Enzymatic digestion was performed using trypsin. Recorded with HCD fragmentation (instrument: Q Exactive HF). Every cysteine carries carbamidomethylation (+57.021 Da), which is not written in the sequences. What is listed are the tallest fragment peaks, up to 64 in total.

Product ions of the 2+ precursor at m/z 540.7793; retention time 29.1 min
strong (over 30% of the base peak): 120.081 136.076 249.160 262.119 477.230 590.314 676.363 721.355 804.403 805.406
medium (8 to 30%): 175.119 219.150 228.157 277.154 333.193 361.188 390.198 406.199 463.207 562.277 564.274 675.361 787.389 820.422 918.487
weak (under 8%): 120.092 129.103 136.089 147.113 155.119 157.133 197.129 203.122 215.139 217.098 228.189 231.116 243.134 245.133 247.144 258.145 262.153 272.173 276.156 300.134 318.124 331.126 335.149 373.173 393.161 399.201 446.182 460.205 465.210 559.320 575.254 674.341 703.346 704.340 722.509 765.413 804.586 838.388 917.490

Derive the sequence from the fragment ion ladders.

For precursor m/z 540.7793 and charge 2+: neutral mass 1079.544 Da.

In the y series, reading runs from the C-terminus and begins at water plus a proton (19.018):
y1 175.119: +156.101 = R
y2 335.149: +160.030 = C(+57.02)
y3 463.207: +128.058 = Q
y4 562.277: +99.070 = V
y5 675.361: +113.084 = L/I
y6 804.403: +129.042 = E
y7 917.490: +113.087 = L/I
Remainder from the last y ion to MH+: 163.06 = Y

b series, read from the N-terminus, starting from a proton (1.007):
b2 277.154: +276.147 = a mass that would fit L/I + Y
b3 406.199: +129.045 = E

With a calculated mass of 1079.543 Da, YLEIVQCR is the matched peptide. The ladders do not distinguish L from I.

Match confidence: 0.99
Labelled peaks: 136.076 = Y immonium | 249.160 = a2 | 804.403 = y6 | 562.277 = y4 | 277.154 = b2 | 675.361 = y5 | 406.199 = b3 | 463.207 = y3 | 175.119 = y1 | 335.149 = y2 | 318.124 = y2-NH3 | 446.182 = y3-NH3 | 917.490 = y7